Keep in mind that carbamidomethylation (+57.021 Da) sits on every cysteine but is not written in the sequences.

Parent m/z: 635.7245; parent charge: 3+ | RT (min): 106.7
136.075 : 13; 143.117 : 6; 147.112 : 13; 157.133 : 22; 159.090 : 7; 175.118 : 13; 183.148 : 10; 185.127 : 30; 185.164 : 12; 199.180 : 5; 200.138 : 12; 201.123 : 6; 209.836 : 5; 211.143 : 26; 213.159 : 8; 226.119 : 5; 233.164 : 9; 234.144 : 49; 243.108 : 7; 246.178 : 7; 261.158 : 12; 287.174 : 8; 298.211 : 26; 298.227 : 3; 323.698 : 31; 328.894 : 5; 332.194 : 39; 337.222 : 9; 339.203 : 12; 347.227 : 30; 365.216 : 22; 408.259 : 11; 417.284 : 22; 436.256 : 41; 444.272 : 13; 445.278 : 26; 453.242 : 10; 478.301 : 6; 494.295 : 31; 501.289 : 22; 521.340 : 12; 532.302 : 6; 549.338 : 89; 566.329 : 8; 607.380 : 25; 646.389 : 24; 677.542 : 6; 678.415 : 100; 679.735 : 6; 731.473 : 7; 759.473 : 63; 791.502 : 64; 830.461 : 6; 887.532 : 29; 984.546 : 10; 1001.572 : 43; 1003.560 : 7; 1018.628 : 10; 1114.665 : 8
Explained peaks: y1+ (147.11); y2+ (234.14); y3+ (347.23); y4+ (494.30); y5+ (607.38); y6+ (678.42); y7+ (791.50); y9+ (1018.63); b2+ (211.14); b4+ (365.22); b5+ (478.30); b6+ (549.34); b7+ (646.39); b8+ (759.47); b9+ (887.53); b10+ (1001.57); b11+ (1114.67); b10-NH3+ (984.55); a2+ (183.15); a4+ (337.22); a6+ (521.34); int LA-CO (157.13); int LA (185.13); int IS (201.12); int LF-CO (233.16); int QN (243.11); int LF (261.16); int LIA (298.21); int ALF (332.19); int PLQ (339.20); int PGPLA (436.26); int IALF (445.28); int PLQN (453.24); int PLQNL (566.33)
Peptide call: LPGPLAPLQNLIALFISK (0.70); or PLGPLAPLQNLIALFISK (0.30)
The peaks leave doubt about the order of one residue pair.
Observed mass: 1904.152 Da

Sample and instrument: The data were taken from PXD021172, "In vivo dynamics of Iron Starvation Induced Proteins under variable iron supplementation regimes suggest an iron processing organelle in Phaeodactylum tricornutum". The sample under study is from Phaeodactylum tricornutum. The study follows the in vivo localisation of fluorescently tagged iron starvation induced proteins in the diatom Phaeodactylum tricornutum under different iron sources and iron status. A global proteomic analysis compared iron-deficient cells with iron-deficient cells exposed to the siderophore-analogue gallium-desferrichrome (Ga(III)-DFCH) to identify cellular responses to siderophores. Digestion enzyme: trypsin. Instrument | Q Exactive Plus.